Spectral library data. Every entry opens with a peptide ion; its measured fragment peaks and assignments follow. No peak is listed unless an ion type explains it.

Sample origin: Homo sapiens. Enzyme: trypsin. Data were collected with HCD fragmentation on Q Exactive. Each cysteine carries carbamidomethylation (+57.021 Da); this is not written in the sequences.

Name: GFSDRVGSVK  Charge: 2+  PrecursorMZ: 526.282
129.10|720 <y1-H2O>
130.09|581 <y1-NH3>
147.11|601 <y1>
177.10|999 <a2>
205.10|168 <b2>
228.17|47 <y2-H2O>
246.18|52 <y2>
323.21|81 <y6++>
380.72|50 <y7++>
424.23|78 <y8++>
517.28|83 <p-H2O++>
517.77|58 <p-NH3++>
563.25|51 <b5>
645.41|148 <y6>
719.36|73 <b7>
760.43|77 <y7>
788.37|169 <b8-H2O>
806.39|297 <b8>
830.44|89 <y8-NH3>
847.46|639 <y8>
877.45|522 <a9>
905.45|231 <b9>
Posterior probability: 99%

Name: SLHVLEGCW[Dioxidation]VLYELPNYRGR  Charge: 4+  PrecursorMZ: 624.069
136.08|287 <immonium Y>
159.09|132 <immonium W>
173.13|72 <a2>
175.12|106 <y1>
249.16|117 <internal LY-CO>
277.16|73 <internal LY>
293.11|107 <internal YE>
338.18|177 <b3>
381.70|148 <y6++>
406.20|61 <internal LYE>
437.25|174 <b4>
438.25|319 <y7++>
502.77|269 <y8++>
550.34|114 <b5>
584.30|762 <y9++>
640.84|999 <y10++>
679.38|133 <b6>
690.37|167 <y11++>
736.40|68 <b7>
762.40|95 <y6>
799.41|72 <y12++>
896.43|65 <b8>
1114.50|118 <b9>
Posterior probability: 90%